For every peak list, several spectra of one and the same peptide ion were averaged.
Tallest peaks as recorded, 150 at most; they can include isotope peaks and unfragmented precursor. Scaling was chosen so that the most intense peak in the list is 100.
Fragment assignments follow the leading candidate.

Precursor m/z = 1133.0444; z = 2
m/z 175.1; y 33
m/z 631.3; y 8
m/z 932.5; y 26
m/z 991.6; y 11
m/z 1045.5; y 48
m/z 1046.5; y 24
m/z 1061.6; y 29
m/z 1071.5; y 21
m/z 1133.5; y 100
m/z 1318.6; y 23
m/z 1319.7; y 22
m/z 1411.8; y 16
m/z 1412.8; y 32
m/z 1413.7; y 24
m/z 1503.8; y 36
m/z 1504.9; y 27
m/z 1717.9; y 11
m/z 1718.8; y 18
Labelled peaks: 175.1 y1, 1061.6 y10, 1318.6 y12, 1503.8 y14, 1717.9 y16, 631.3 b6-H2O, 1319.7 y12 13C, 1504.9 y14 13C
Likeliest peptide: GDDFITLNAEQAM(ox)QGAADILR
Probability correct: 0.90
Could also be: -
PTMs: oxidation on M13; Elemental formula: C95H153N27O35S; Intensity explained: 37%; Backbone bonds with an ion: 5 of 20; Protein's organism: Escherichia coli; Residues whose order the peaks leave open: G1-I5, T6-L7, N8-A9, E10-Q11, A12-L20

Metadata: Biological source: Escherichia coli. Precursors were fragmented using HCD. Low-resolution MS/MS; allow 0.5 m/z on fragment masses.